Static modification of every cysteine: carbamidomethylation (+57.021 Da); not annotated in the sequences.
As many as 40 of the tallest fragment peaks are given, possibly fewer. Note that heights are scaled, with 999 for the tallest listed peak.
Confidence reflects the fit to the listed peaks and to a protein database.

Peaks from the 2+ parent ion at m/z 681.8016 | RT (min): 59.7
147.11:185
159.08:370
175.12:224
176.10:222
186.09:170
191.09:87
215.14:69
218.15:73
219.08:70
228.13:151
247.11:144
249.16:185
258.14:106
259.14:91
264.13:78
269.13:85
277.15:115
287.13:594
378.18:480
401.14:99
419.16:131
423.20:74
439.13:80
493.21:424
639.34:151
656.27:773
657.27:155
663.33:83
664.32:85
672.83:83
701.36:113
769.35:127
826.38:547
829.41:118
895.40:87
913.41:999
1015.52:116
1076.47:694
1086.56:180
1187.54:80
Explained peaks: y1 +K (147.11), y2 +A (218.15), y3 +C (378.18), y4 +D (493.21), y5 +Y (656.27), y6 +I (769.35), y7 +G (826.38), y8 +S (913.41), y9 +Y (1076.47), b2 +TG (159.08), b3 +Q (287.13), y8-H2O (895.40), b3-H2O (269.13), a3 (259.14), internal GQ (186.09), internal SGI (258.14), internal YDC (439.13)
ID: TGQYSGIYDCAK, firm, 99%
Elemental formula: C58H87N15O21S; Calculated mass: 1361.5922 Da; Matched intensity: 68%; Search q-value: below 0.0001; Source protein: Mitochondrial adenyl nucleotide antiporter SLC25A24 (SLC25A24, Q6NUK1); Residues: 321-332; Protein's organism: Homo sapiens; Residues the ladder does not order: T1-G2
Probably co-isolated: YIASVQGSTPSPR [z=2] - y1 (175.12), b2 (277.15), y7 (701.36), y8 (829.41), y10 (1015.52), y11 (1086.56)

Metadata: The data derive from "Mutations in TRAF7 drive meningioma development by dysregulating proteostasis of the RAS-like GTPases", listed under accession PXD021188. Organism: Homo sapiens. Experimental condition: material: primary meningeal cells; extract: tryptic digest, total proteome. Proteins were subjected to digestion with trypsin. Instrument | Q Exactive HF.